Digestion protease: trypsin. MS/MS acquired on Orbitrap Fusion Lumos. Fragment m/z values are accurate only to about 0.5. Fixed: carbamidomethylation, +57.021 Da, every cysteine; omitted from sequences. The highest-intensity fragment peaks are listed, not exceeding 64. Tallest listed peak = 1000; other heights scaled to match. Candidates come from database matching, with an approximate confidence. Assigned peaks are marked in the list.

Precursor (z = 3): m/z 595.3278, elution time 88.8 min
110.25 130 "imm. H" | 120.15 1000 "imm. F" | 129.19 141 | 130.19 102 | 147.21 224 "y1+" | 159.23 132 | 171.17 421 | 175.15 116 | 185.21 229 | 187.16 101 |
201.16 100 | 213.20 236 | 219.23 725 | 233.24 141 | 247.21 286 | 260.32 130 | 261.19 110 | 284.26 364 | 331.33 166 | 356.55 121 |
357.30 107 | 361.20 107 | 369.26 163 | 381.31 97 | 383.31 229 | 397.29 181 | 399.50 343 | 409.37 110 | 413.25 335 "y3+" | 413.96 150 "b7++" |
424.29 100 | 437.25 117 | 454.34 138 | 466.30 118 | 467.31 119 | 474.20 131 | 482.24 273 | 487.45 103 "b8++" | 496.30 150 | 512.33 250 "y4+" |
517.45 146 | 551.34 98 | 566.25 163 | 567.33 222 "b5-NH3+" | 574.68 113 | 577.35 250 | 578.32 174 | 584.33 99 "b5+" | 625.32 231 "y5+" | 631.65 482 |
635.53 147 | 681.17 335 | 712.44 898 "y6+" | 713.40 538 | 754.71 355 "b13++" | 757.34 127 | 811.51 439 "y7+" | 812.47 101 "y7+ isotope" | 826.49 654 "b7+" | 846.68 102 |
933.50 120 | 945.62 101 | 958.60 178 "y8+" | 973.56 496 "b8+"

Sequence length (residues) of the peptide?
15 residues in total.

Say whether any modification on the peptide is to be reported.
The answer is no.

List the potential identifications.
ANRLEELFVSLVHEK (99%)

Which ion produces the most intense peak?
At m/z 120.15: imm. F, corresponding to the immonium ion of phenylalanine.

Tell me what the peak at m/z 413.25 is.
For m/z 413.25, the assignment is y3+: the last 3 residues (HEK), charge 1+.